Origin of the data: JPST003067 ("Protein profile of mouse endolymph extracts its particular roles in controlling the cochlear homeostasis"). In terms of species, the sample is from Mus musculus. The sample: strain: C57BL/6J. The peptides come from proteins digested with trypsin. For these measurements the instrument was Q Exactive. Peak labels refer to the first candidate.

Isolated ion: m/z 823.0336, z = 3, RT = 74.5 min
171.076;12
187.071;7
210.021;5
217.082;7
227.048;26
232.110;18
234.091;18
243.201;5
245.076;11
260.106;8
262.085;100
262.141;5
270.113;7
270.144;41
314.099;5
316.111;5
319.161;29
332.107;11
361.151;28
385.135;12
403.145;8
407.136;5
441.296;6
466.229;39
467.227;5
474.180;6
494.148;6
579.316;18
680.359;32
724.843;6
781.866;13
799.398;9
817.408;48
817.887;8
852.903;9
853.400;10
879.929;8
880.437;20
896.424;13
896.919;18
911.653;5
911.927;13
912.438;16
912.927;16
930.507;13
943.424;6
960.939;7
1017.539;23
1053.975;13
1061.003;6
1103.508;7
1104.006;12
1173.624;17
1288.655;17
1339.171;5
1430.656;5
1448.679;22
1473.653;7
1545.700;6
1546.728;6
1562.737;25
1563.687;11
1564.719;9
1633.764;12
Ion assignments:
y2 262.141
y3 319.161
y4 466.229
y5 579.316
y6 680.359
y7 817.408
y8 930.507
y9 1017.539
y10 1173.624
y11 1288.655
y12 1448.679
y12^2 724.843
y13 1562.737
y13^2 781.866
y14 1633.764
y15^2 852.903
y16^2 896.424
y17^2 960.939
y19^2 1053.975
y20^2 1103.508
b2 262.085
b3 361.151
y7-H2O 799.398
y12-H2O 1430.656
y13-NH3 1545.700
a2 234.091
internal-AD 187.071
internal-ES 217.082
internal-C(+57.02)V-CO 232.110
internal-DE 245.076
internal-C(+57.02)V 260.106
internal-DES-H2O 314.099
internal-ADE 316.111
internal-DES 332.107
internal-ADES 403.145
y15^2 isotope 853.400
y16^2 isotope 896.919
y20^2 isotope 1104.006
First choice: TC(+57.02)VADESAANC(+57.02)DK(+27.99)SLHTLFGDK
Certainty: fairly high
Not ruled out: none
Mods: carbamidomethylation on C2, carbamidomethylation on C11 and formylation on K13; Molecular formula: C101H159N29O39S2; Monoisotopic mass: 2466.0791 Da; Error: -0.1 ppm; Matched intensity: 71%; Cleavages seen: 18 of 21; From protein: Albumin (Alb, P07724); Precursor neutral mass: 2466.079 Da; Order not fixed by the main ion series: T1-C2, A4-D5, D21-K22